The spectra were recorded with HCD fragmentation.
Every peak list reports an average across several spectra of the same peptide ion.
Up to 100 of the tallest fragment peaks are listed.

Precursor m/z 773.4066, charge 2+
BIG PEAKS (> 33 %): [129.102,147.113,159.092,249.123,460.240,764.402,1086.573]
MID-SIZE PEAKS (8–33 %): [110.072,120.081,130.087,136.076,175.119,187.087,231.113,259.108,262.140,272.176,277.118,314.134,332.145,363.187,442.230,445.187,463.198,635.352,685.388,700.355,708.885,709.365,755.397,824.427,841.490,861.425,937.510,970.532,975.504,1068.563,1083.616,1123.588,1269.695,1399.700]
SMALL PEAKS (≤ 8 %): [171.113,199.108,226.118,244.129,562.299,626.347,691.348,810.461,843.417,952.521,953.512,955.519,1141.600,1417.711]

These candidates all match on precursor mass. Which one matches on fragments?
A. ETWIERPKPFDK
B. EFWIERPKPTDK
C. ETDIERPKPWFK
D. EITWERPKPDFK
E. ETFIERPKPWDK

Choice B, EFWIERPKPTDK. Matched b and y fragment ions: 5 for A, 17 for B, 4 for C, 4 for D and 5 for E.

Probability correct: 99%
What each peak is:
120.081,imm. F
129.102,y(1)-H2O
130.087,y(1)-NH3
147.113,y(1)
159.092,imm. W
171.113,internal-PT-CO
199.108,internal-PT
244.129,y(2)-H2O
249.123,a(2)
259.108,b(2)-H2O
262.140,y(2)
277.118,b(2)
314.134,internal-PTD
363.187,y(3)
442.230,y(4)-H2O
445.187,b(3)-H2O
460.240,y(4)
463.198,b(3)
626.347,y(10)-H2O 2+
635.352,y(10) 2+
685.388,y(6)
691.348,b(11)-H2O 2+
700.355,b(11) 2+
708.885,y(11) 2+
764.402,precursor-H2O 2+
841.490,y(7)
843.417,b(6)-H2O
861.425,b(6)
952.521,y(8)-H2O
953.512,y(8)-NH3
970.532,y(8)
1068.563,b(8)-H2O
1083.616,y(9)
1086.573,b(8)
1269.695,y(10)
1399.700,b(11)